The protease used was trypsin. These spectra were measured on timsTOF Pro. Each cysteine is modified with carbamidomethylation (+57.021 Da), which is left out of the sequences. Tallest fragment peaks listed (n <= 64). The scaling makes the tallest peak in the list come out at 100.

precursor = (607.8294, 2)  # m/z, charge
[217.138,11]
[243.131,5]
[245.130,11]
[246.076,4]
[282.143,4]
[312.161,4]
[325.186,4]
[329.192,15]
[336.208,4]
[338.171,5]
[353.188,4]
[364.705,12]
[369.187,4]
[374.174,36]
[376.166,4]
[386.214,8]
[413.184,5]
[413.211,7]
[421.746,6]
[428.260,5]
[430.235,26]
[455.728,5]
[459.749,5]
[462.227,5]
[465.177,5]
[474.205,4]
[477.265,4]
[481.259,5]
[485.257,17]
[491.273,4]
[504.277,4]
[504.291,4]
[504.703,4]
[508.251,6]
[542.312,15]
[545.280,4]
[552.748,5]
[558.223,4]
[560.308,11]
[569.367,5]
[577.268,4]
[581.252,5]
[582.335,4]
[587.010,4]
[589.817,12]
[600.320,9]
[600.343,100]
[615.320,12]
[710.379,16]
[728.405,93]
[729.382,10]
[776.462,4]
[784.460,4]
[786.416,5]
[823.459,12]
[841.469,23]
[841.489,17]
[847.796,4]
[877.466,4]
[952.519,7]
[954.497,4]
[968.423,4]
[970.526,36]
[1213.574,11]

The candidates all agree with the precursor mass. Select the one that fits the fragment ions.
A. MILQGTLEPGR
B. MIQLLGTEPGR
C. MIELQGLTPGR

C. b and y ions that find a matching peak: 5 for A, 6 for B and 11 for C.

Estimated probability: 99%
Fragment annotation:
217.138 a2
243.131 internal IE
245.130 b2
312.161 y3-17
329.192 y3
364.705 y7(2+)
374.174 b3
413.211 y4-17
430.235 y4
542.312 y10(2+)
582.335 y6-18
600.343 y6
615.320 b5
728.405 y7
841.489 y8
952.519 y9-18
970.526 y9